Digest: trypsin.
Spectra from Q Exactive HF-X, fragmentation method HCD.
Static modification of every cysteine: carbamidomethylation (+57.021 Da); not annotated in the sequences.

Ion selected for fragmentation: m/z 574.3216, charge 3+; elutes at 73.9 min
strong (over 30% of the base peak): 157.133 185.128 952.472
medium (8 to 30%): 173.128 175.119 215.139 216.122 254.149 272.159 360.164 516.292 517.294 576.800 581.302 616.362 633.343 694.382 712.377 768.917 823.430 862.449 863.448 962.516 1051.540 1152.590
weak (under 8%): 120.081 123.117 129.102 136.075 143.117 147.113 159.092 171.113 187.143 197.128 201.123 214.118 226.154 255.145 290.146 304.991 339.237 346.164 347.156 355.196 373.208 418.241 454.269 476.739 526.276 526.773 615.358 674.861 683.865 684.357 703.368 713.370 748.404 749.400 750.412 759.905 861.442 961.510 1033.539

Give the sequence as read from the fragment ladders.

The neutral mass is 1719.943 Da for the 3+ precursor at m/z 574.3216.

Series: y; read from: C-terminus; start: water plus a proton (19.018):
y1 175.119: +156.101 = R
y2 290.146: +115.027 = D
y3 418.241: +128.095 = K
y4 581.302: +163.061 = Y
y5 694.382: +113.080 = L/I
y6 823.430: +129.048 = E
y7 952.472: +129.042 = E
y8 1051.540: +99.068 = V
y9 1152.590: +101.050 = T
How far from the last y ion to MH+? 568.36 = a gap, not read here

These singly charged ions give only part of the sequence: [568.36 Da]TVEELYKDR. L stands for leucine or isoleucine, which have the same mass.

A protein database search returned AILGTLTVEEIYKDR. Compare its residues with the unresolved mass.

568.36 = AILGTL (calculated 568.358)
Its calculated mass is 1719.941 Da, and the precursor gives 1719.943.

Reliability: 99%
Marked peaks:
imm Y 136.075
int LG-CO 143.117
a2 157.133
int LG 171.113
int TV-CO 173.128
y1 175.119
b2 185.128
int TL-CO 187.143
int TL-H2O 197.128
int TV 201.123
int TL 215.139
int LGT-H2O 254.149
int LGT 272.159
y2 290.146
int GTLT 373.208
y3 418.241
y7 2+ 476.739
y8 2+ 526.276
y9 2+ 576.800
y4 581.302
y10 2+ 633.343
y11-H2O 2+ 674.861
y11 2+ 683.865
y5 694.382
y12-H2O 2+ 703.368
y12 2+ 712.377
y13-H2O 2+ 759.905
y13 2+ 768.917
y6 823.430
y7 952.472
y8-H2O 1033.539
y8 1051.540
y9 1152.590